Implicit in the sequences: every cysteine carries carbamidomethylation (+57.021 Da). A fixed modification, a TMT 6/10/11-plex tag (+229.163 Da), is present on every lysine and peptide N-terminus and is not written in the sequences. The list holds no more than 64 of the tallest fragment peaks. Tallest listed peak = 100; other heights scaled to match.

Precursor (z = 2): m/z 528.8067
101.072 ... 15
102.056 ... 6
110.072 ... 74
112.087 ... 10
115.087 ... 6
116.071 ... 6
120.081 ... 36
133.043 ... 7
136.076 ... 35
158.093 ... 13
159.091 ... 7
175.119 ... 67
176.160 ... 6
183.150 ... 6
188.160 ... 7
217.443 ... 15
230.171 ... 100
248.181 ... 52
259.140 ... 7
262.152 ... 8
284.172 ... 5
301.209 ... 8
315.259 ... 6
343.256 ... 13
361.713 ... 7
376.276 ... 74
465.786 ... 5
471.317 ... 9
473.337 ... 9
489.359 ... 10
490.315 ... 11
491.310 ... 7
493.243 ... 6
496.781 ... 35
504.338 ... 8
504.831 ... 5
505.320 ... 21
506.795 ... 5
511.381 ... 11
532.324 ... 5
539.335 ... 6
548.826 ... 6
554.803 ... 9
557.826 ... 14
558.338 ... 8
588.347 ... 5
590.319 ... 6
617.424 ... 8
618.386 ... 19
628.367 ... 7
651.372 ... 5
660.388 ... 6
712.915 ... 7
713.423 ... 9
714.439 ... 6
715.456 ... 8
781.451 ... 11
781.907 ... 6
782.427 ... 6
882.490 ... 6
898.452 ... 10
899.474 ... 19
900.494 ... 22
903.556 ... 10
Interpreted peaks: y1 at 175.119, b1 at 301.209, b3 at 471.317, b4 at 618.386, b5 at 781.451, b6 at 882.490, y1-NH3 at 158.093, y2-NH3 at 259.140, R-NH3 immonium at 112.087, F immonium at 120.081, Y immonium at 136.076, intact tag at 230.171
Likeliest peptide: ALGFYTR
How sure: 0.95
Also possible: none close
Precursor mass error: +2.1 ppm | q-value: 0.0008 | Source protein: DDB1- and CUL4-associated factor 17 (Dcaf17, B1H299) | Observed mass: 1055.599 Da | Order not shown by the fragments: L2-G3

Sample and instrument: The sample analysed here came from Rattus norvegicus. Digest: trypsin. Instrument used: Q Exactive HF. Fragmentation used: HCD.